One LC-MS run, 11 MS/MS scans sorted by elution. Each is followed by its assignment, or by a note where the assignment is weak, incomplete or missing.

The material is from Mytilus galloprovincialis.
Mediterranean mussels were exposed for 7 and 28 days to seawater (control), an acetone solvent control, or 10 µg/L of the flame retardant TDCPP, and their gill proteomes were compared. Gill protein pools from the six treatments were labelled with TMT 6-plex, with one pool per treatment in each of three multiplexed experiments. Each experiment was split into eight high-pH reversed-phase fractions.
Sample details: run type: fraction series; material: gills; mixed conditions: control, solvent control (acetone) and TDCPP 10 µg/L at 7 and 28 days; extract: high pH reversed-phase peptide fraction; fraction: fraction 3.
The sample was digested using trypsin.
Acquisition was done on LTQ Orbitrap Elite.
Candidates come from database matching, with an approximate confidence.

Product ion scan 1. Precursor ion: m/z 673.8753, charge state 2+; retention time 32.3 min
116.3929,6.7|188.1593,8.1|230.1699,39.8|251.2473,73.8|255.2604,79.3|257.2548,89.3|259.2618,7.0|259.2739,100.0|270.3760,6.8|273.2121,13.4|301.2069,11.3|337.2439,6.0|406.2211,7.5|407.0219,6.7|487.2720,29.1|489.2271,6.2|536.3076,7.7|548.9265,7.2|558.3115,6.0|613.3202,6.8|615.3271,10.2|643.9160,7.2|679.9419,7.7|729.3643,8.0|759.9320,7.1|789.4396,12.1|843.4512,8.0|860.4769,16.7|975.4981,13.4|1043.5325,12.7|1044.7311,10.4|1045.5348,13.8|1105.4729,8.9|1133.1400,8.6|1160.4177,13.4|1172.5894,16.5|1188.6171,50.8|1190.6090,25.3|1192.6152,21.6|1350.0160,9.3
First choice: (tmt)-AADAGNK(tmt)NQ [0.99]
Backbone bonds with an ion: 6 of 8
Fragment assignments: 230.1699 = tag ion, 487.2720 = b(3), 860.4769 = y(6), 975.4981 = y(7), 273.2121 = a(1), 789.4396 = y(5), 301.2069 = b(1), 615.3271 = b(5), 729.3643 = b(6), 843.4512 = y(6)-NH3, 558.3115 = b(4)

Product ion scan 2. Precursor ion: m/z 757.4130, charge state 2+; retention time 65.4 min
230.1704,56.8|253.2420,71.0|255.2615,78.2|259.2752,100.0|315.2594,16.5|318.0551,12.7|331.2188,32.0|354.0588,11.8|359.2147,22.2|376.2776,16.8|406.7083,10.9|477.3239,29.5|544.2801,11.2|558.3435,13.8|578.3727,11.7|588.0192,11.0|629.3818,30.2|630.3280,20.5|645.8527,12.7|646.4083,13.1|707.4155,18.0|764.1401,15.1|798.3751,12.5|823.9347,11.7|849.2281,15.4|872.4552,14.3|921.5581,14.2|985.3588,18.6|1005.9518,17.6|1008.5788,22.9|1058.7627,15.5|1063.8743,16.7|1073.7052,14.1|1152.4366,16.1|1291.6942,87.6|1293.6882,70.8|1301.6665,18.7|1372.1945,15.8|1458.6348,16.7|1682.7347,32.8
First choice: (tmt)-EM(ox)STIETTK(tmt) [0.99]
Backbone bonds with an ion: 7 of 8
Fragment assignments: 230.1704 = tag ion, 331.2188 = a(1), 477.3239 = y(2), 1008.5788 = y(7), 359.2147 = b(1), 630.3280 = b(4)-CH4SO, 707.4155 = y(4), 376.2776 = y(1), 872.4552 = b(6)-CH4SO, 921.5581 = y(6), 578.3727 = y(3)

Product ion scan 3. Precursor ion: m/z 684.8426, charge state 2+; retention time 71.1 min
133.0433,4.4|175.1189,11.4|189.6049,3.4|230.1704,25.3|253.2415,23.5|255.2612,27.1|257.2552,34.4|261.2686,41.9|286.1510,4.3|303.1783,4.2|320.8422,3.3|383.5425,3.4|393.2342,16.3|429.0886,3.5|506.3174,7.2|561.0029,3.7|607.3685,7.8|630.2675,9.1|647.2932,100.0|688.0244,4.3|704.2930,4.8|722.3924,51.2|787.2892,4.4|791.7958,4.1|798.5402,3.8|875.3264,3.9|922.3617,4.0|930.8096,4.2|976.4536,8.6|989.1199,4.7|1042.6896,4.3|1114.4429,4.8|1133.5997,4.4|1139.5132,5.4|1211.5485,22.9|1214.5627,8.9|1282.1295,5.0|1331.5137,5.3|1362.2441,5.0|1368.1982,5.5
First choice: (tmt)-YITDPSC(cam)QR [0.99]
Backbone bonds with an ion: 6 of 8
Fragment assignments: 647.2932 = y(5), 722.3924 = b(4), 230.1704 = tag ion, 393.2342 = b(1), 175.1189 = y(1), 630.2675 = y(5)-NH3, 976.4536 = y(8), 607.3685 = b(3), 506.3174 = b(2), 133.0433 = C(cam) immonium, 286.1510 = y(2)-NH3, 303.1783 = y(2)

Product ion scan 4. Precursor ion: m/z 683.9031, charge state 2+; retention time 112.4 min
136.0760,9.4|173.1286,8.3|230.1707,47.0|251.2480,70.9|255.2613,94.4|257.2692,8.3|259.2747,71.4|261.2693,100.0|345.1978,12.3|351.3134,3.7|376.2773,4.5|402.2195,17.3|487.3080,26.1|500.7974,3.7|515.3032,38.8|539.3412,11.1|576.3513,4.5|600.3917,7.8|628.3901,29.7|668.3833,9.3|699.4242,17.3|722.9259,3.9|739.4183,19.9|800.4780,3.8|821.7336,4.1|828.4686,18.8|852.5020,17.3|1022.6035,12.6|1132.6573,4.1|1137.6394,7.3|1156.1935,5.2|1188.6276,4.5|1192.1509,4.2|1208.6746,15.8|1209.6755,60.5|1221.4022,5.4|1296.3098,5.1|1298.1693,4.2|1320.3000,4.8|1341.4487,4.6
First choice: (tmt)-DGIIAEK(tmt)Y [0.99]
Backbone bonds with an ion: 6 of 7
Fragment assignments: 230.1707 = tag ion, 515.3032 = b(3), 628.3901 = b(4), 487.3080 = a(3), 739.4183 = y(4), 828.4686 = b(6), 699.4242 = b(5), 402.2195 = b(2), 852.5020 = y(5), 1022.6035 = y(7), 345.1978 = b(1), 539.3412 = y(2), 136.0760 = Y immonium, 668.3833 = y(3), 600.3917 = a(4), 800.4780 = a(6)

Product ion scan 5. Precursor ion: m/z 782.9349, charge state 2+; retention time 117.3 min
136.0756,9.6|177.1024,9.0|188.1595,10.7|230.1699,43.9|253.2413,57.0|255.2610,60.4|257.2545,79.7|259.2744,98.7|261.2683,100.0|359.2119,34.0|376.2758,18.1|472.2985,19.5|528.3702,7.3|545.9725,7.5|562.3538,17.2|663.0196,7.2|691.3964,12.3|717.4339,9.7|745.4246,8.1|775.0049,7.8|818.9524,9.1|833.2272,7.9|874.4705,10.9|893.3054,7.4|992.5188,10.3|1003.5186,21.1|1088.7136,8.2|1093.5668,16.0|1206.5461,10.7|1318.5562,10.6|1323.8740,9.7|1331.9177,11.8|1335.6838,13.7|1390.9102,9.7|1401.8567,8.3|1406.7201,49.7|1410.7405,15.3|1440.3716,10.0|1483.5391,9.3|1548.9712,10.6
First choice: (tmt)-EITTAEEWK(tmt) [0.99]
Backbone bonds with an ion: 7 of 8
Fragment assignments: 230.1699 = tag ion, 359.2119 = b(1), 1003.5186 = b(7), 472.2985 = b(2), 376.2758 = y(1), 562.3538 = y(2), 1093.5668 = y(7), 691.3964 = y(3), 874.4705 = b(6), 992.5188 = y(6), 717.4339 = a(5), 745.4246 = b(5)

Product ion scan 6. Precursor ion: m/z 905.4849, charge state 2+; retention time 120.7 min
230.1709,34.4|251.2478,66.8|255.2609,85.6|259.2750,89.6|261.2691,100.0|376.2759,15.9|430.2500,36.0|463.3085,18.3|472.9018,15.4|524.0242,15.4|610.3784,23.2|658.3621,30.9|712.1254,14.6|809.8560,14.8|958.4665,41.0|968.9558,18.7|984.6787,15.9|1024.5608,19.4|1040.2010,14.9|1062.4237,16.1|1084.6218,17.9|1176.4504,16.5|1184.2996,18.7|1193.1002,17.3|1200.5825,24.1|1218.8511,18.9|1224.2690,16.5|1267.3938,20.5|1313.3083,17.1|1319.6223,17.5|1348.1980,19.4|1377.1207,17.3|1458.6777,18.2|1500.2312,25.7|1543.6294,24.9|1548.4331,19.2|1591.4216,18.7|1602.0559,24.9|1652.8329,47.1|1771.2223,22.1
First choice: (tmt)-AEVEQGDLEFSK(tmt) [0.99]
Backbone bonds with an ion: 7 of 11
Fragment assignments: 958.4665 = b(7), 430.2500 = b(2), 230.1709 = tag ion, 658.3621 = b(4), 1200.5825 = b(9), 610.3784 = y(3), 1024.5608 = y(7), 463.3085 = y(2), 376.2759 = y(1)

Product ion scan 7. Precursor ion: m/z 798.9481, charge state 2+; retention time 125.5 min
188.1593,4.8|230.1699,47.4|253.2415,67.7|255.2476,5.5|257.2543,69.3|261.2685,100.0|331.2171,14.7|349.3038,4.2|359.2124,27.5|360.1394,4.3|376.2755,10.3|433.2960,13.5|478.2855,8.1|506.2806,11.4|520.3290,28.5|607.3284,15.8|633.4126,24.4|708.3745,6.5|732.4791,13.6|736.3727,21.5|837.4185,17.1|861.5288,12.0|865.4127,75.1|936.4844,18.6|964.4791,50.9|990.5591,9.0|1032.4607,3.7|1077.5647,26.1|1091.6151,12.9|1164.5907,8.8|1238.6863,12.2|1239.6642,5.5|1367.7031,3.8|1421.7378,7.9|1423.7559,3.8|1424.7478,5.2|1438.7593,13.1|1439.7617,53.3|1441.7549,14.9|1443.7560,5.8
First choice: (tmt)-EFTEEVISGK(tmt) [0.99]
Backbone bonds with an ion: 9 of 9
Fragment assignments: 865.4127 = b(5), 964.4791 = b(6), 230.1699 = tag ion, 520.3290 = y(3), 359.2124 = b(1), 1077.5647 = b(7), 633.4126 = y(4), 736.3727 = b(4), 936.4844 = a(6), 837.4185 = a(5), 607.3284 = b(3), 331.2171 = a(1), 732.4791 = y(5), 433.2960 = y(2), 1091.6151 = y(8), 1238.6863 = y(9), 861.5288 = y(6), 506.2806 = b(2), 376.2755 = y(1), 990.5591 = y(7), 1164.5907 = b(8), 478.2855 = a(2), 708.3745 = a(4), 360.1394 = internal-TEE

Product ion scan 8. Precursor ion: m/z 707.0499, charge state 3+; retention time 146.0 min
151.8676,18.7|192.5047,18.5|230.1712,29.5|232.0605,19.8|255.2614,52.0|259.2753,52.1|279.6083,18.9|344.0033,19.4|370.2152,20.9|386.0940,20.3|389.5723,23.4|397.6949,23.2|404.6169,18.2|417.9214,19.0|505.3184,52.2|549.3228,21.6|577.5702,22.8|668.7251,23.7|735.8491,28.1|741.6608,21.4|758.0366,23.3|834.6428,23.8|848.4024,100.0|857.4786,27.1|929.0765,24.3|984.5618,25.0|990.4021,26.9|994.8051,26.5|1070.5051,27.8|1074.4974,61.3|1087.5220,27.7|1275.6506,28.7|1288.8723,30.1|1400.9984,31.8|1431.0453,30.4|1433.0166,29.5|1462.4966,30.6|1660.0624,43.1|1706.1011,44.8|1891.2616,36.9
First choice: (tmt)-SMVGEDPELVSQIEK(tmt) [0.60]; or none of these [0.40]
Fragment assignments: 848.4024 = b(6), 1074.4974 = b(8), 505.3184 = y(2), 230.1712 = tag ion

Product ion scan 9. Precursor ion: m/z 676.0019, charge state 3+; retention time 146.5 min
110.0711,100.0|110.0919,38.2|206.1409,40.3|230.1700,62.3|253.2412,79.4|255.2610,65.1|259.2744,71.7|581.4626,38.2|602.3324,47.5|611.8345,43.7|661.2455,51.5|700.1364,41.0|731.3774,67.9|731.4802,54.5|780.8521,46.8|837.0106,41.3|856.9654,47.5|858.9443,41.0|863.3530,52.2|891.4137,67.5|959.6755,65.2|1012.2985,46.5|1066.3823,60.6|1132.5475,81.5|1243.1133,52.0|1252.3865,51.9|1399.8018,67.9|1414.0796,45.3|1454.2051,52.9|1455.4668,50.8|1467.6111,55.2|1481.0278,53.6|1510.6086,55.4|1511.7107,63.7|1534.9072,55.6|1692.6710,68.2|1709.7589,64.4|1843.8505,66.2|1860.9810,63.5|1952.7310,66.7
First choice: (tmt)-ATAEEC(cam)LQHPWLNEV [0.90]
Backbone bonds with an ion: 4 of 14
Fragment assignments: 110.0711 = H immonium, 1132.5475 = b(8), 731.3774 = b(5), 891.4137 = b(6), 230.1700 = tag ion, 602.3324 = b(4)

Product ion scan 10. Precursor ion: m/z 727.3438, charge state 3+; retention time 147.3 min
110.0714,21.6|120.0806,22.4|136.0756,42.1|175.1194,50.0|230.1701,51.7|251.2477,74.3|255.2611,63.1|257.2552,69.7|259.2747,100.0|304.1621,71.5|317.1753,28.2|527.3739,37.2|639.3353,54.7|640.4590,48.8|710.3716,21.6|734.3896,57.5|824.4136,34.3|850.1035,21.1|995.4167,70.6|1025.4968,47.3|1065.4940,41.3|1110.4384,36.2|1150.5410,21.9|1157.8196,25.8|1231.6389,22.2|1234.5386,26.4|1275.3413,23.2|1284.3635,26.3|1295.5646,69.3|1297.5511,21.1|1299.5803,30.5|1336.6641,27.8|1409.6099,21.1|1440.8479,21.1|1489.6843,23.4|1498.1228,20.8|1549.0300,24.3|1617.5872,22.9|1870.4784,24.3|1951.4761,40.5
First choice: (tmt)-FFDANYQGNEYDAVAAR [0.90]
Backbone bonds with an ion: 5 of 16
Fragment assignments: 639.3353 = b(3), 230.1701 = tag ion, 175.1194 = y(1), 136.0756 = Y immonium, 1065.4940 = y(10), 824.4136 = b(5), 120.0806 = F immonium, 710.3716 = b(4)

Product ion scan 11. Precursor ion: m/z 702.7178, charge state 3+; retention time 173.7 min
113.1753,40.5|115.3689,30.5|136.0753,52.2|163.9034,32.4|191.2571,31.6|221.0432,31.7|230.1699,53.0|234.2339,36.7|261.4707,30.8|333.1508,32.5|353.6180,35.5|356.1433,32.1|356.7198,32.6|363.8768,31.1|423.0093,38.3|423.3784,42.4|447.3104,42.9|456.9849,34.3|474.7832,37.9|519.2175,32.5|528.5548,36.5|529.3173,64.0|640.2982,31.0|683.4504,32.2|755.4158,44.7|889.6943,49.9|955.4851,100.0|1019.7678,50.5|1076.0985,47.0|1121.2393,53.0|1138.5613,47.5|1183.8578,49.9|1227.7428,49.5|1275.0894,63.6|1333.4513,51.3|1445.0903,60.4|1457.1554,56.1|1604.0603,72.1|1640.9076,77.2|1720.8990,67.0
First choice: (tmt)-DALPEEAYIAELDAK(tmt) [0.90]
Backbone bonds with an ion: 4 of 14
Fragment assignments: 955.4851 = b(7), 529.3173 = b(3), 230.1699 = tag ion, 136.0753 = Y immonium, 755.4158 = b(5), 447.3104 = y(2)